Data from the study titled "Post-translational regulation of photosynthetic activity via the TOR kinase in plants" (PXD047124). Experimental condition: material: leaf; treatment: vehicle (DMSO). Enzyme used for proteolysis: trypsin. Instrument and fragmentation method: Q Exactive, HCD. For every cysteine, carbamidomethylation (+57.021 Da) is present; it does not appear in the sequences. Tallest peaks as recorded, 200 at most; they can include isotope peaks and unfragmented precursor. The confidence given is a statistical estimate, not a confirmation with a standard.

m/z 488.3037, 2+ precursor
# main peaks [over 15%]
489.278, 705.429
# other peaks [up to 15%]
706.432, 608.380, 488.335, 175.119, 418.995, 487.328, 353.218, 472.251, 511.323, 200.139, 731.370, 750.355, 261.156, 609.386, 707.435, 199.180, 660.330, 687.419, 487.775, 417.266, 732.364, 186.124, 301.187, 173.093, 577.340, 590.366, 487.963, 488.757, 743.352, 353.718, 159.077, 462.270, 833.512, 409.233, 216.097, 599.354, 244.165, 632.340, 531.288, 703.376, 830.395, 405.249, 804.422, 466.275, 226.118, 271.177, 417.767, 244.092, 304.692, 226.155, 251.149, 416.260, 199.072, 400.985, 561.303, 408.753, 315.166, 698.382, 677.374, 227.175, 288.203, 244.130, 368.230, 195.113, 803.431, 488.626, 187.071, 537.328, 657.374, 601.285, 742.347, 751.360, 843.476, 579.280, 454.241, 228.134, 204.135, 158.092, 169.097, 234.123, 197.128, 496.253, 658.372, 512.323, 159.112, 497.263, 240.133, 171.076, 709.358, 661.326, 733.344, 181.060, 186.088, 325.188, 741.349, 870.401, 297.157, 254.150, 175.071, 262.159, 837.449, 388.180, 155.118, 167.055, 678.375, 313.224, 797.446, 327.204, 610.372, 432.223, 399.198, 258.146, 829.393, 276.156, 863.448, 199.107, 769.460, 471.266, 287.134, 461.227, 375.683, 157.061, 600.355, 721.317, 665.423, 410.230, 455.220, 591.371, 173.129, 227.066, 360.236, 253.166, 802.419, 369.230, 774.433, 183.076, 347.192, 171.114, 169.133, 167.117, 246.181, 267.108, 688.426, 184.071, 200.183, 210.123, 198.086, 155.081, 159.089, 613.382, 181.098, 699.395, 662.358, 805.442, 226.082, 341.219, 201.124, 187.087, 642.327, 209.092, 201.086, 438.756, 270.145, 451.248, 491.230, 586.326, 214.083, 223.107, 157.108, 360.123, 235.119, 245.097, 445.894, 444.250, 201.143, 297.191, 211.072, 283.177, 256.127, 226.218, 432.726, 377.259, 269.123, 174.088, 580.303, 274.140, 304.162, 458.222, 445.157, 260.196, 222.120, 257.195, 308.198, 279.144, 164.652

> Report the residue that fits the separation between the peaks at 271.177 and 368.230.
The gap comes to 97.053. The residue that fits is proline (P), residue mass 97.053.

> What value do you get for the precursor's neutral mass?
The m/z less the proton mass (1.00728), all multiplied by 2, is 974.593 Da.

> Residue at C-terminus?
Lysine (K).

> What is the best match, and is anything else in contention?
AAKPPPIGPK
Confidence: firm, 99%

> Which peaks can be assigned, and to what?
y7 (705.43); y7 M+1 (706.43); y6 (608.38); y7 2+ (353.22); y5 (511.32); int AK (200.14); y6 M+1 (609.39); y7 M+2 (707.44); y8 2+ (417.27); y3 (301.19); y7 2+ M+1 (353.72); int PPPIG (462.27); y2 (244.17); int PPPI (405.25); b3 (271.18); y8 2+ M+1 (417.77); y6 2+ (304.69); y2-H2O (226.16); y8-NH3 2+ (408.75); b4 (368.23); int PP (195.11); y5 M+1 (512.32); b3-NH3 (254.15); b3-H2O (253.17); int IG (171.11); int PP-CO (167.12); int GP (155.08); int AKP (297.19); y3-H2O (283.18); int PPI (308.20)
Likely interfering peptide: NEAEDQIR/2 at m/z 487.73, with y1 (175.12); b2 (244.09); y2 (288.20); y3 (416.26); y4 (531.29); y5 (660.33); y6 (731.37)